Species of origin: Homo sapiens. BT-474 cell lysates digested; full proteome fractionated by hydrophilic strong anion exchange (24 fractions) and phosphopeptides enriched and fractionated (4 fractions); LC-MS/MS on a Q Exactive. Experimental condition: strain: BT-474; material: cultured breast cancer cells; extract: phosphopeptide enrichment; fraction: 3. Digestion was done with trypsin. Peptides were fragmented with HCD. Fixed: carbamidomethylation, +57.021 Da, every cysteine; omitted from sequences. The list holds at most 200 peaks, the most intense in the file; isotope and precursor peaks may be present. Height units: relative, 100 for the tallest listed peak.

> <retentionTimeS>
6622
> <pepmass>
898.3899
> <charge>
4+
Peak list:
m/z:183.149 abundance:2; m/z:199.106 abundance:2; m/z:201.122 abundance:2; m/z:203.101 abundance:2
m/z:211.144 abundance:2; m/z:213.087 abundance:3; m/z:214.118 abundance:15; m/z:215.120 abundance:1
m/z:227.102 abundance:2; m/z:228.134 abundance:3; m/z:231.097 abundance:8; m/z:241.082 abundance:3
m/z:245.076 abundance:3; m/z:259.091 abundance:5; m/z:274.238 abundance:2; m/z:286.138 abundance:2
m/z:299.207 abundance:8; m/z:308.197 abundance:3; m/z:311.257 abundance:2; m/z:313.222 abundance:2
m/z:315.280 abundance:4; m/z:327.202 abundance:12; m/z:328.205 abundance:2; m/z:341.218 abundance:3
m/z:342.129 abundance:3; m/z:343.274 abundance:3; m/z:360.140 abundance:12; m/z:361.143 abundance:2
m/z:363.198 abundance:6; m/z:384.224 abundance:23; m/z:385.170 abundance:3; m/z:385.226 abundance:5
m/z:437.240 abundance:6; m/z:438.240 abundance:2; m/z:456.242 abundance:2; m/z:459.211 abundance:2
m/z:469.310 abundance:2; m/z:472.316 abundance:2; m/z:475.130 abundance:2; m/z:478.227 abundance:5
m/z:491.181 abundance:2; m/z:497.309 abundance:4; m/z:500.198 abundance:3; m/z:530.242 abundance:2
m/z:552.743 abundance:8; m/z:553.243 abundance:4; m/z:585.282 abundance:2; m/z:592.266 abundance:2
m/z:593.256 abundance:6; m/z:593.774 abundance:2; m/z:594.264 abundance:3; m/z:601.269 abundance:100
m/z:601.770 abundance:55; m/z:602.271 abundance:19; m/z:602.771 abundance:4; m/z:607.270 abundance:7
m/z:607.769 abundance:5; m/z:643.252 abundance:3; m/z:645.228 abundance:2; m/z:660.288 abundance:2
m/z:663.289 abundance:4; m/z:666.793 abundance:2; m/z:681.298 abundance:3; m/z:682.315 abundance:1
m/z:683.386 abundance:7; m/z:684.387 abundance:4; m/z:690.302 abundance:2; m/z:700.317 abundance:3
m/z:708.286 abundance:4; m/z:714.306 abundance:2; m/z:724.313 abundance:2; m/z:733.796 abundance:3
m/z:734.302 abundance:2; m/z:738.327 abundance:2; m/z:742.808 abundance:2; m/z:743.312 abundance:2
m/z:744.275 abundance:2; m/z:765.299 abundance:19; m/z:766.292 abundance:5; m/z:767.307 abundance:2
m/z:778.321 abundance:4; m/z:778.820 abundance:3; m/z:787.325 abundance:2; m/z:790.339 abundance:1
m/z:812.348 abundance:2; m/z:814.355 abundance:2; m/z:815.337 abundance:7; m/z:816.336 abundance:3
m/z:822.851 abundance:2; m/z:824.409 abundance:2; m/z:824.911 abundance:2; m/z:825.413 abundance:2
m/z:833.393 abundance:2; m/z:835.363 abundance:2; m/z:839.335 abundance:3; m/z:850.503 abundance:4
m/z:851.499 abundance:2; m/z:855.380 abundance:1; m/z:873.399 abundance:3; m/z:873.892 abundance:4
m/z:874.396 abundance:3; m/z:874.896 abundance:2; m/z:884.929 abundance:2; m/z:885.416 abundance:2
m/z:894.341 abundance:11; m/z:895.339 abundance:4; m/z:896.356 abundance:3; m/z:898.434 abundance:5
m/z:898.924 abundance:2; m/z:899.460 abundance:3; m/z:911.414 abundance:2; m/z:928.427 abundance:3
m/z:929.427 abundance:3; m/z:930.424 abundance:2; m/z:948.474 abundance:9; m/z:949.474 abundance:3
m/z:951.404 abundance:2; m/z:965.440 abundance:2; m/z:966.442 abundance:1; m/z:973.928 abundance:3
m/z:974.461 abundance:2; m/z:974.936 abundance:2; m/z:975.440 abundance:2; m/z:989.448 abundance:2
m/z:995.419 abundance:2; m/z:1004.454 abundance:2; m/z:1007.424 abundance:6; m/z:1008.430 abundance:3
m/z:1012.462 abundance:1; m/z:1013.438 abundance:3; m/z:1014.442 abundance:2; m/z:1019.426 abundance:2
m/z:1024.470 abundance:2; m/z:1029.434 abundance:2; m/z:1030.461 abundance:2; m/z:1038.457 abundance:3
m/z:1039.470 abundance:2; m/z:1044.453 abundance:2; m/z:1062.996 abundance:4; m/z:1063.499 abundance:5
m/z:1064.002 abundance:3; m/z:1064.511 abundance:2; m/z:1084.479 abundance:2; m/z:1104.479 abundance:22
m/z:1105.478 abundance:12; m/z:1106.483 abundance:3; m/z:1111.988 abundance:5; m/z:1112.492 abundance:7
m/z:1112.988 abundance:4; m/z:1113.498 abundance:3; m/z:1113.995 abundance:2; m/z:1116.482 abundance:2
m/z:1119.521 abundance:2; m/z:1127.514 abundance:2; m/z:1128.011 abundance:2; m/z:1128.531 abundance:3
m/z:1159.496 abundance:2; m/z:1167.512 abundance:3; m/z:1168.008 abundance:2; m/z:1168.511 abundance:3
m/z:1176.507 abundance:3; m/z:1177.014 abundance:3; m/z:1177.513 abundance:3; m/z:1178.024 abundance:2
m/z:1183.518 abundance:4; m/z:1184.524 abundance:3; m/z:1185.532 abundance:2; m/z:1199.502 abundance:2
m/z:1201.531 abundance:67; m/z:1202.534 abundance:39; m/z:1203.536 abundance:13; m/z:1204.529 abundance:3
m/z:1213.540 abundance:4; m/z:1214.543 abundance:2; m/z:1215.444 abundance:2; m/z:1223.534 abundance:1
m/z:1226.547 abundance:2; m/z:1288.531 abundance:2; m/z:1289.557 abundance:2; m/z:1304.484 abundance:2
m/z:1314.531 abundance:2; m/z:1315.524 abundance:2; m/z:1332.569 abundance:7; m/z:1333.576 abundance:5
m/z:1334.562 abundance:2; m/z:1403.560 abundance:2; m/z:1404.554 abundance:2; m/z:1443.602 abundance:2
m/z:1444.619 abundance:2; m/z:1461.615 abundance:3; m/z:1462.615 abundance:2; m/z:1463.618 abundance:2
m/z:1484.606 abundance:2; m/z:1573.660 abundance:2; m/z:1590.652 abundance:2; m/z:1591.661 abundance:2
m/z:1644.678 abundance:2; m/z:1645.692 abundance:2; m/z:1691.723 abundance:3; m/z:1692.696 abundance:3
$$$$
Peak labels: [(363.198, "y3"), (478.227, "y4"), (593.256, "y5"), (708.286, "y6"), (765.299, "y7"), (894.341, "y8"), (1007.424, "y9"), (1104.479, "y10"), (552.743, "y10^2"), (1201.531, "y11"), (601.269, "y11^2"), (1332.569, "y12"), (666.793, "y12^2"), (1461.615, "y13"), (1590.652, "y14"), (214.118, "b2"), (327.202, "b3"), (384.224, "b4"), (497.309, "b5"), (1183.518, "y11-H2O"), (592.266, "y11-H2O^2"), (1443.602, "y13-H2O"), (787.325, "y14-NH3^2"), (299.207, "a3"), (469.310, "a5"), (183.149, "PL-CO internal"), (199.106, "PT internal"), (201.122, "VT internal"), (203.101, "TE-CO internal"), (211.144, "PL internal"), (213.087, "DP internal"), (228.134, "GLG internal"), (231.097, "TE internal"), (241.082, "EE-H2O internal"), (245.076, "DE internal"), (259.091, "EE internal"), (286.138, "GID internal"), (308.197, "PPL internal"), (341.218, "GLGI internal"), (342.129, "TEE-H2O internal"), (360.140, "TEE internal"), (385.170, "DPTA internal"), (437.240, "PPLE internal"), (459.211, "VTEE internal"), (475.130, "DEDD internal"), (491.181, "TEEM internal"), (500.198, "PTADD internal"), (215.120, "b2 isotope"), (328.205, "b3 isotope"), (361.143, "TEE internal isotope"), (385.226, "b4 isotope"), (438.240, "PPLE internal isotope"), (553.243, "y10^2 isotope"), (594.264, "y5 isotope"), (601.770, "y11^2 isotope"), (602.271, "y11^2 2nd isotope"), (602.771, "y11^2 3rd isotope"), (895.339, "y8 isotope"), (1008.430, "y9 isotope"), (1105.478, "y10 isotope"), (1106.483, "y10 2nd isotope"), (1184.524, "y11-H2O isotope"), (1185.532, "y11-H2O 2nd isotope"), (1202.534, "y11 isotope"), (1203.536, "y11 2nd isotope"), (1204.529, "y11 3rd isotope"), (1333.576, "y12 isotope"), (1462.615, "y13 isotope"), (1463.618, "y13 2nd isotope"), (1591.661, "y14 isotope")]
Best hit: [Carbamyl]-LGLGIDEDDPTADDTSAAVTEEMPPLEGDDDTSR, good, 90%
Modifications: carbamylation on the N-terminus
Elemental formula: C145H228N38O66S
Calculated mass: 3589.5374 Da
Error: -1.9 ppm
Matched intensity: 65%
Cleavages seen: 16 of 33
Protein: Heat shock protein HSP 90-alpha (HSP90AA1, P07900)
Protein positions: 694-727
Species: Homo sapiens
Measured neutral mass: 3589.530 Da
Order not shown by the fragments: L1-G2, D6-T20, T32-R34